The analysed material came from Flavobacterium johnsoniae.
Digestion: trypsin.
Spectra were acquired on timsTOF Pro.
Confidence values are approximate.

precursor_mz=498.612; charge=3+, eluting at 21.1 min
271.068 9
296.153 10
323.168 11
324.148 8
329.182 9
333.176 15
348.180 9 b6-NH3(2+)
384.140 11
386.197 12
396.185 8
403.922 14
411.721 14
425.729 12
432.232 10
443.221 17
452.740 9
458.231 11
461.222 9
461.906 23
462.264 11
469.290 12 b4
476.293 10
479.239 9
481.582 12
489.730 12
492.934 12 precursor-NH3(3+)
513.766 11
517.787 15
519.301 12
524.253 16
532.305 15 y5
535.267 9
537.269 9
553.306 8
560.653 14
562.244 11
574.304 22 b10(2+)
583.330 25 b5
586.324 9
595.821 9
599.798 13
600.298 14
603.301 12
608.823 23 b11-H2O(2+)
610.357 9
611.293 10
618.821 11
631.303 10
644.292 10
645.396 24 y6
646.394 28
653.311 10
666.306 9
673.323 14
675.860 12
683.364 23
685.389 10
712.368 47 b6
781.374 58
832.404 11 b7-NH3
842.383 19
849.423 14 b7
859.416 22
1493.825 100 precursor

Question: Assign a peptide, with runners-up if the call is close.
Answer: NRVVNEHLANSLK 99%

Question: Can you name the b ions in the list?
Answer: b4, b5, b6, b7 and b10.

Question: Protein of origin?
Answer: 3-hydroxyacyl-CoA dehydrogenase (BKM63_23045, A0A1J7BM10), residues 59 to 71; it is shared, with other genes numbering 1.

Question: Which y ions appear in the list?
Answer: y5 and y6.